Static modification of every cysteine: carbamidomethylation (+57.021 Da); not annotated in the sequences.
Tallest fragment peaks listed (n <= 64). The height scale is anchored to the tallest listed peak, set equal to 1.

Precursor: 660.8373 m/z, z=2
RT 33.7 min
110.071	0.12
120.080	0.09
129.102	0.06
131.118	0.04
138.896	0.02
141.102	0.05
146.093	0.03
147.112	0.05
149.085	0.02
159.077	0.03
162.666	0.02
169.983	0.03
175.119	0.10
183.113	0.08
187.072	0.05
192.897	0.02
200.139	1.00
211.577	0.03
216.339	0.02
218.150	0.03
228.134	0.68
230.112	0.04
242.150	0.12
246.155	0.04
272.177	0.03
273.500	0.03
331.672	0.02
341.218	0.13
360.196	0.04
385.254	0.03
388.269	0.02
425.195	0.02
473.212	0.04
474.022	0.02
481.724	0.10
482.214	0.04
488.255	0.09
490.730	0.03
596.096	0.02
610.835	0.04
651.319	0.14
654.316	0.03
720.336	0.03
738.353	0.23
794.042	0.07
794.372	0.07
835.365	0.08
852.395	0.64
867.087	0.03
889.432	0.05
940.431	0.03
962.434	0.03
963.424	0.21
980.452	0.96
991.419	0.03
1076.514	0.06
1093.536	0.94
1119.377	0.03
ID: NIIQNSYQNAR
Match confidence: secure, 99%
Modified residues: none; Precursor error: +1.4 ppm; Source protein: Plakophilin-2 (PKP2, Q99959); Measured neutral mass: 1319.660 Da; Residues whose order the peaks leave open: N1-I2
Ion assignments:
m/z 200.14: a2
m/z 980.45: y8
m/z 1093.54: y9
m/z 228.13: b2
m/z 852.40: y7
m/z 738.35: y6
m/z 963.42: y8-NH3
m/z 651.32: y5
m/z 341.22: b3
m/z 242.15: internal IQ
m/z 481.72: y8-H2O++
m/z 175.12: y1
m/z 488.26: y4
m/z 835.37: y7-NH3
m/z 1076.51: y9-NH3
m/z 360.20: y3
m/z 482.21: y8-NH3++
m/z 246.16: y2
m/z 962.43: y8-H2O
m/z 720.34: y6-H2O
m/z 490.73: y8++

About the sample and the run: Origin (species): Homo sapiens. Tandem mass spectra were obtained by HCD.